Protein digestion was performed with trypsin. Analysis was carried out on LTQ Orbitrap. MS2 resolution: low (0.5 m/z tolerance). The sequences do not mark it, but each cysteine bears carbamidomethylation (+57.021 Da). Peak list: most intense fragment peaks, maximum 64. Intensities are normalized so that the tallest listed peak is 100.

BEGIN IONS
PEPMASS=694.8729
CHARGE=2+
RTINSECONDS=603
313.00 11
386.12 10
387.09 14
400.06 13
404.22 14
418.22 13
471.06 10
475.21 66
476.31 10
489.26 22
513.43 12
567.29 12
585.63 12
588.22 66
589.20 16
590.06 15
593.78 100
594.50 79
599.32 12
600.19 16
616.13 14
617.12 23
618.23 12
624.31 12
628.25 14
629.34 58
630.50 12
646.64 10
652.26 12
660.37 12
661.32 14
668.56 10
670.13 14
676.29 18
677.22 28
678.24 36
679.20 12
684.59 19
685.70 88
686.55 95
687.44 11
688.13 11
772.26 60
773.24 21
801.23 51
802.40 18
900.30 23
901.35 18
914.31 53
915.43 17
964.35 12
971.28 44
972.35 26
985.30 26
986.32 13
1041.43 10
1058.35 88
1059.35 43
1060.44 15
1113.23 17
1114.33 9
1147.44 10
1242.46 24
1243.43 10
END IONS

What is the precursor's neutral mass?
Subtract 1.00728 from the m/z and multiply the result by 2: 1387.731 Da.

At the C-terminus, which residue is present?
Lysine, symbol K.

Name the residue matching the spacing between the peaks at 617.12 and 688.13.
Peak-to-peak difference 71.01; matches alanine (A), residue mass 71.04.

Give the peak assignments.
y4: 475.21
y5 +L: 588.22
y7 +AI: 772.26
y8 +Q: 900.30
y9 +A: 971.28
y10 +S: 1058.35
y11²⁺ +K: 593.78
b6: 617.12
b7 +A: 688.13
b8 +I: 801.23
b9 +L: 914.31
b10 +A: 985.30
b12 +QE: 1242.46
y10-NH3: 1041.43
b3-H2O: 313.00
b4-H2O: 400.06
b5-H2O: 471.06
b6-NH3: 600.19
b7-H2O: 670.13
y3-NH3 or y7²⁺: 387.09
precursor-H2O²⁺: 685.70
y4 M+1: 476.31
y5 M+1: 589.20
b6 M+1: 618.23
y7 M+1: 773.24
b8 M+1: 802.40
b9 M+1: 915.43
y9 M+1: 972.35
b10 M+1: 986.32
y10 M+1: 1059.35
b12 M+1: 1243.43

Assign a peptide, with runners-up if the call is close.
SDKSAQAILAQEK (almost certain)

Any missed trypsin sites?
The sequence shows 1: after K3.

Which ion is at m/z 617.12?
The ion b6 accounts for m/z 617.12: the first 6 residues (SDKSAQ), charge 1+.

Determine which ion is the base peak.
m/z: 593.78 | Ion: y11²⁺ | Description: the last 11 residues (KSAQAILAQEK), charge 2+